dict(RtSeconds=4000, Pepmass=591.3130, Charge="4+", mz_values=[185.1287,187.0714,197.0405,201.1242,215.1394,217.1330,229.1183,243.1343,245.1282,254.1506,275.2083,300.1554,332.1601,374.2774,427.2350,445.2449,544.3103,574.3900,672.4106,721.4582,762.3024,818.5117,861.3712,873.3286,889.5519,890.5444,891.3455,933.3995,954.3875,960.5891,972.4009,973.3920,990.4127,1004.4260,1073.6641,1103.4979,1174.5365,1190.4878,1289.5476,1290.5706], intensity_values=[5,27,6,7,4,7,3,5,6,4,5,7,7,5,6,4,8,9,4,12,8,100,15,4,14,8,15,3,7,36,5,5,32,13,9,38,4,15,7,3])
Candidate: DALESSTHDYAVIAAPFSIVKK (99%)
Chemical formula: C107H168N26O34
Monoisotopic mass: 2361.2216 Da
Mass error: +0.5 ppm
Organism: Sordaria macrospora
Order not shown by the fragments: D1-A2, E4-A11, S18-I19
Explained peaks: {"int. AL": 185.13, "b2": 187.07, "int. SI": 201.12, "int. LE-28": 215.14, "int. PF-28": 217.13, "int. LE": 243.13, "int. PF": 245.13, "y2": 275.21, "b3": 300.16, "int. PFS": 332.16, "y3": 374.28, "int. PFSI": 445.24, "int. PFSIV": 544.31, "y5": 574.39, "int. PFSIVK": 672.41, "y6": 721.46, "y7": 818.51, "y8": 889.55, "y9": 960.59, "y10": 1073.66, "b11": 1190.49, "b12": 1289.55}

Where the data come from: Source organism: Sordaria macrospora. Sample details: strain: R19027 (wild type); genotype: wild type; genome: PRJNA391581; material: mycelium; time: 7 days; medium: BMM liquid medium; method: trypsin digestion, pH 8. The digestion used trypsin.